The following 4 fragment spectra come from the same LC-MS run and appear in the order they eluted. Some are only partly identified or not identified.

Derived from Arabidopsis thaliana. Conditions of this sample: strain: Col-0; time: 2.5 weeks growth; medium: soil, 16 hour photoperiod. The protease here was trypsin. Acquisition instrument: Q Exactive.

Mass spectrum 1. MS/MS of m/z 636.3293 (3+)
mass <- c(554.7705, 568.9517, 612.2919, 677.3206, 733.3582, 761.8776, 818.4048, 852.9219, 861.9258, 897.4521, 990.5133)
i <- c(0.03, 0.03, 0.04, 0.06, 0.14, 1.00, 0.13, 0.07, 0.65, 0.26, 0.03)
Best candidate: LASIGLEN[Deamidated]TEANRQAYR, about even, 40%; alternatively LASIGLENTEAN[Deamidated]RQAYR, less likely, 35%; alternatively LASIGLENTEANRQ[Deamidated]AYR, less likely, 10%
Marked peaks, assuming the first: y9^2 (554.7705), y10^2 (612.2919), y12^2 (733.3582), y13^2 (761.8776), y14^2 (818.4048), y15-18^2 (852.9219), y15^2 (861.9258), y16^2 (897.4521)

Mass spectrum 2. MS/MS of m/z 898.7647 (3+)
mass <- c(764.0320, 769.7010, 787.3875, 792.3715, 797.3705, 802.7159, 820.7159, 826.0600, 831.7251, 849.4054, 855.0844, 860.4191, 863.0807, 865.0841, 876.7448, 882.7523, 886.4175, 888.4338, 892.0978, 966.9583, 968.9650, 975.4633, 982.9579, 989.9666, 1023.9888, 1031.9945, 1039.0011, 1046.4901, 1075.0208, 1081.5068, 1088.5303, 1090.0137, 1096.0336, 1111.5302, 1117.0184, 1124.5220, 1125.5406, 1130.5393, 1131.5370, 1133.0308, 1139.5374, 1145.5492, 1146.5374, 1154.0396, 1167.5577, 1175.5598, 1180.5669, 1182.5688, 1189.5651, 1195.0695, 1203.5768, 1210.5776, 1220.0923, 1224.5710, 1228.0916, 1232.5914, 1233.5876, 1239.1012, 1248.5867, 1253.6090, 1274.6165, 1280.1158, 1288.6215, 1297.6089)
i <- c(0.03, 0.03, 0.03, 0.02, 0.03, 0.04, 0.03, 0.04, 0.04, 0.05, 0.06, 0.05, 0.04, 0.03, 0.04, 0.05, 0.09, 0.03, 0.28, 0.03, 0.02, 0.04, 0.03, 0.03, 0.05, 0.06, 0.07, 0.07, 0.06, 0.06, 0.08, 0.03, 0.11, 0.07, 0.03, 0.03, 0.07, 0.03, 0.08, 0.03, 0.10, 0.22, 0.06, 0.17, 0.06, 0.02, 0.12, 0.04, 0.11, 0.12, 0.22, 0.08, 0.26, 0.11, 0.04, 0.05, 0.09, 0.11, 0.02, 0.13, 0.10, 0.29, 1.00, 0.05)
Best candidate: no reliable match

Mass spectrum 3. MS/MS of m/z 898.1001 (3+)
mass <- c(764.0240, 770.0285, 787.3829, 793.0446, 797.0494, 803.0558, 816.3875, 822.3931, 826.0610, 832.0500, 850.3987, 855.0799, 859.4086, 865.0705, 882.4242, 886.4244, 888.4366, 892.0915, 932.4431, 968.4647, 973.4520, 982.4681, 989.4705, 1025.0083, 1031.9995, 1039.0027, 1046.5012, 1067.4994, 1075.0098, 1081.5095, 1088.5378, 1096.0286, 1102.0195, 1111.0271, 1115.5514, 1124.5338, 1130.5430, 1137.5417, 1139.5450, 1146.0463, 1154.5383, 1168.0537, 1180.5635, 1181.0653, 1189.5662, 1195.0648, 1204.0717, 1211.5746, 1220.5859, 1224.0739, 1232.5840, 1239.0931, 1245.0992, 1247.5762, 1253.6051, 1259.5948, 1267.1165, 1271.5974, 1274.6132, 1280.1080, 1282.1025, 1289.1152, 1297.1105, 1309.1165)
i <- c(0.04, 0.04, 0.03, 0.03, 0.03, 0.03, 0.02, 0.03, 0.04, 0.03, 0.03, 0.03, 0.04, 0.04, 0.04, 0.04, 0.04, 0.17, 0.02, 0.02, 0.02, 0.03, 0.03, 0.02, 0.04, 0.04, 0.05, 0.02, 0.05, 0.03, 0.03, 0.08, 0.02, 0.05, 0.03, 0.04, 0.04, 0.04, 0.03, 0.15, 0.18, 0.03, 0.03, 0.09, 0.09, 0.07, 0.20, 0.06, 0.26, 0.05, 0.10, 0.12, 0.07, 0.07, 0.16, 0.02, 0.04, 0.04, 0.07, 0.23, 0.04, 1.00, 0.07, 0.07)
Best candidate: WAEVLSADAFSAFEDAGLDDIKAVK and an aluminium ion in place of three protons (+23.958 Da), position not fixed by the fragments, less likely, 35%; alternatively DLVSC[Carbamidomethyl]WRHLQLC[Carbamidomethyl]FETEESARR, less likely, 15%
Marked peaks, assuming the first: precursor-18^3 (892.0915), y18^2 (968.4647), b23^2 (1224.0739), y24-17^2 (1245.0992), y24^2 (1253.6051)

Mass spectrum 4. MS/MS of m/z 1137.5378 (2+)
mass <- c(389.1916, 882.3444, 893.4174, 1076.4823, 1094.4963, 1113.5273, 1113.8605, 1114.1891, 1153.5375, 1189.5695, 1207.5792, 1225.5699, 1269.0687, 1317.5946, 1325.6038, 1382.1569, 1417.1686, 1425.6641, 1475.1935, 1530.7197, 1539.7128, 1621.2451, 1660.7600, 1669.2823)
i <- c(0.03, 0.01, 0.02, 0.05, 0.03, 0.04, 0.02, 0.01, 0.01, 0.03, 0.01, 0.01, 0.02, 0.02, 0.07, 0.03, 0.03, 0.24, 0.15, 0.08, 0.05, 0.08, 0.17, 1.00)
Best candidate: GDGHDSVAAQKEETSSIEEKR selected as M+1, about even, 55%
Marked peaks: y10-18 (1189.5695), y10 (1207.5792)